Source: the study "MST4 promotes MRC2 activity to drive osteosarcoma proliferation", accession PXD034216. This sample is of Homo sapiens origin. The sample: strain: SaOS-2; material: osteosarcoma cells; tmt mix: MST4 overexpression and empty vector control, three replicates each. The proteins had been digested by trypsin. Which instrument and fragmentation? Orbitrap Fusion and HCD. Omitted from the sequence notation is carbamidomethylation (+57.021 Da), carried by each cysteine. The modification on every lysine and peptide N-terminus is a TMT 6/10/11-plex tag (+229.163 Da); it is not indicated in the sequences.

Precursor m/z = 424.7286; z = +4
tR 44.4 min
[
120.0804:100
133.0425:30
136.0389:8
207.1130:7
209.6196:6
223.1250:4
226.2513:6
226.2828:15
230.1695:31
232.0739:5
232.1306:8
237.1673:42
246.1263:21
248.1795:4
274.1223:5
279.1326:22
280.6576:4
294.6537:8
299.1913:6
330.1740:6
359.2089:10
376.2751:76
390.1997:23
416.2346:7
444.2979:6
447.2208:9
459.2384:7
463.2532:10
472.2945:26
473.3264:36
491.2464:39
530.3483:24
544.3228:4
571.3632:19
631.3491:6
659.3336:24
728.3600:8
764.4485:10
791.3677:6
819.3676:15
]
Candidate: CTPACISFGPK [99%]
Molecular formula: C69[13C]8H124N16[15N]2O20S2; Theoretical neutral mass: 1694.8890 Da; Precursor mass error: -2.2 ppm; Intensity explained: 71%; Cleavages seen: 8 of 10; Organism: Homo sapiens; Order not fixed by the main ion series: P3-A4, S7-F8
Ions assigned: imm. F = 120.0804; y1 = 376.2751; y2(2+) = 237.1673; b2 = 491.2464; y2 = 473.3264; whole tag = 230.1695; imm. C(cam) = 133.0425; b4 = 659.3336; y3 = 530.3483; b1 = 390.1997; int CI-CO = 246.1263; b5 = 819.3676; y5 = 764.4485; a2 = 463.2532; a5 = 791.3677; int CI = 274.1223; int AC = 232.0739